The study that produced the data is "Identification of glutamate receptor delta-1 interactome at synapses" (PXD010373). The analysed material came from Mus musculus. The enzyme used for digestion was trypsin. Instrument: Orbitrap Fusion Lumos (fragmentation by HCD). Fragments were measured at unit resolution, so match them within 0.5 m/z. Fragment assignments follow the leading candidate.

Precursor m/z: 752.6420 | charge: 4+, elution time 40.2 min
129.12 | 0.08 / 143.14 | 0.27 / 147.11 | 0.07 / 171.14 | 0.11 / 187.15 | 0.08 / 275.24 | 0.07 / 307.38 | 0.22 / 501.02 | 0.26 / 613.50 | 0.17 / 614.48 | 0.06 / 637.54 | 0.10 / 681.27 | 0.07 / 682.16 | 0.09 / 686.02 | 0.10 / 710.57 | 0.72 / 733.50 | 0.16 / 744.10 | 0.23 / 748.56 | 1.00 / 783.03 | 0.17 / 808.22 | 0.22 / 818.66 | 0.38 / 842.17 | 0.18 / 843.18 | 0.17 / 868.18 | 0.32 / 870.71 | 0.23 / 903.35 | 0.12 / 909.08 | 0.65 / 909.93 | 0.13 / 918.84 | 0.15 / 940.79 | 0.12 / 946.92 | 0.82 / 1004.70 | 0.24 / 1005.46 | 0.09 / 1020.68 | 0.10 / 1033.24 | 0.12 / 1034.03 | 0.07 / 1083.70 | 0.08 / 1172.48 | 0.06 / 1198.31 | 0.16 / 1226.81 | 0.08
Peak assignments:
147.11 y1
275.24 y2
613.50 y6
307.38 y6++
501.02 y10++
1172.48 y12
637.54 y13++
870.71 y25+++
909.08 y26+++
171.14 b2
733.50 b13++
783.03 b14++
818.66 b15++
868.18 b16++
918.84 b17++
1004.70 b19++
1033.24 b20++
1198.31 b23++
1226.81 b24++
129.12 y1-H2O
143.14 a2
946.92 b18++ or y27+++
748.56 precursor-H2O++++
614.48 y6 iso1
Suggested sequence: GIIDSTHTEQRQVVAVTGDGTNDGPALKK [very high]
Modified residues: none | Chemical formula: C126H211N39O46 | Mass error: +0.6 ppm | Matched intensity: 70% | Cleavages seen: 14 of 28 | Protein match: Plasma membrane calcium-transporting ATPase 2 (Atp2b2, Q9R0K7) | Protein positions: 757-785 | Taxon: Mus musculus | Precursor neutral mass: 3006.539 Da | Residues whose order the peaks leave open: G1-I2, S5-V13, G18-D19, T21-D23, P25-L27